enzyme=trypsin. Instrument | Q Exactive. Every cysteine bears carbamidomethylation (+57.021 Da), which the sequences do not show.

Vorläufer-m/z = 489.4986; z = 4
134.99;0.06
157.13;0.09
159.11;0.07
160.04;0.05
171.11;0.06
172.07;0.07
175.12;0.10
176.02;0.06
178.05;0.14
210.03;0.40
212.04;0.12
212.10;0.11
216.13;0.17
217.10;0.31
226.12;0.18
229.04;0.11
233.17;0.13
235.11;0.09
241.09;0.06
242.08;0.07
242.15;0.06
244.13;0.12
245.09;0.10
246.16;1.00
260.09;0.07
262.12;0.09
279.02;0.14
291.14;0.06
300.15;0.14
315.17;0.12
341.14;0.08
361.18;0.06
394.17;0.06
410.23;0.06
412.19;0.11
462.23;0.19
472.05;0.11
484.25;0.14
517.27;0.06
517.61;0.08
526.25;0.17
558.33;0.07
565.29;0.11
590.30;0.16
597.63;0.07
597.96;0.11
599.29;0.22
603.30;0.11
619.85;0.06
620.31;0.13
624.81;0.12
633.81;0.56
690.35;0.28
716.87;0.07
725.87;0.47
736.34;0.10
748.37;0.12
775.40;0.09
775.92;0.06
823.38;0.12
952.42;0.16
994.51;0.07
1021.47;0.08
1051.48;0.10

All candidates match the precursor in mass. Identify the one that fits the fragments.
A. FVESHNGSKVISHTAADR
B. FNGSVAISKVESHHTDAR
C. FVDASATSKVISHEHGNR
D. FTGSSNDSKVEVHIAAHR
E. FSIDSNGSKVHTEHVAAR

Answer: B

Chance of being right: 0.99
Marked peaks:
internal-VA: 171.11
internal-NG: 172.07
y1: 175.12
internal-SK: 216.13
internal-GSV-H2O: 226.12
internal-GSV: 244.13
b2-NH3: 245.09
y2: 246.16
b2: 262.12
a3: 291.14
y5++: 300.15
internal-GSVA: 315.17
y3: 361.18
y7++: 412.19
y4: 462.23
y13+++: 484.25
y14+++: 517.27
y14+++ iso1: 517.61
y9++: 526.25
y16+++: 565.29
y10++: 590.30
y5: 599.29
y17+++: 603.30
y11-H2O++: 624.81
y11++: 633.81
y12++: 690.35
y13-H2O++: 716.87
y13++: 725.87
y6: 736.34
y14++: 775.40
y7: 823.38
y8: 952.42
y9: 1051.48